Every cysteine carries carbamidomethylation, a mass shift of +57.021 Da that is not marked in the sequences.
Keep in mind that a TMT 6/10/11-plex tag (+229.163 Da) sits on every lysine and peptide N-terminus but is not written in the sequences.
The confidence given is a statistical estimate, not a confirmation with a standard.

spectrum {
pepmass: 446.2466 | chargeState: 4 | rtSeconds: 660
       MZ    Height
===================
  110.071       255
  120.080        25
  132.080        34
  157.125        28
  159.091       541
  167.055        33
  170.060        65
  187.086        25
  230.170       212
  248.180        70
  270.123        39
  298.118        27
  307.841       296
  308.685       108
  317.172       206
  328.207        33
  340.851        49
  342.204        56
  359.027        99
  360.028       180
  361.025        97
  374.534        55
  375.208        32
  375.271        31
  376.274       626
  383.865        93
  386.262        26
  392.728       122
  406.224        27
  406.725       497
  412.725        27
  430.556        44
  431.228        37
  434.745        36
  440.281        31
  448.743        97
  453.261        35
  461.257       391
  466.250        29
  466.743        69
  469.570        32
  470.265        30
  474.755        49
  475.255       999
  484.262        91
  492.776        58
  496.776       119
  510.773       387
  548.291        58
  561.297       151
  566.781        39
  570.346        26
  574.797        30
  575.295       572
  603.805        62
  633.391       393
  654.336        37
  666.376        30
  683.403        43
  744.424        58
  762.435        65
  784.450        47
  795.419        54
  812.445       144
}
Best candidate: RAPEEHAEWAK
Confidence: secure
Molecular formula: C74[13C]8H126N20[15N]2O22; Matched intensity: 68%; Cleavages seen: 6 of 10; Source protein: Serine hydrolase domain-containing protein (CTHT_0010690, G0S0N8); Residues: 186-196; Taxon: Chaetomium thermophilum
Interpreted peaks:
376.274	y1
633.391	y3
762.435	y4
683.403	b4
342.204	b4 2+
812.445	b5
406.725	b5 2+
475.255	b6 2+
317.172	b6 3+
510.773	b7 2+
340.851	b7 3+
575.295	b8 2+
383.865	b8 3+
469.570	b10 3+
308.685	y3-NH3 2+
744.424	y4-H2O
654.336	y9-H2O 2+
440.281	b2-NH3
666.376	b4-NH3
795.419	b5-NH3
466.250	b6-H2O 2+
466.743	b6-NH3 2+
566.781	b8-NH3 2+
784.450	a5
110.071	H immonium
159.091	W immonium
230.170	tag ion

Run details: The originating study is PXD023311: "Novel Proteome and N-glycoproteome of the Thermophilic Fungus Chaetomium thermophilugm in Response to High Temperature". This sample is of Thermochaetoides thermophila origin. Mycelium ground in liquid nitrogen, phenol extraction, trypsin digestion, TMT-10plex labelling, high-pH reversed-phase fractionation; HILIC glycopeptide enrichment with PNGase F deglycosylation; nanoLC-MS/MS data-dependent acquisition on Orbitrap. Sample conditions: strain: CGMCC 3.17990; material: mycelium; medium: CCM medium; time: 3 days growth; temperature: 30, 50 and 55 °C mixed in one TMT set; fraction: 10. The protease used was trypsin. Precursors were fragmented using HCD; instrument: Q Exactive Plus.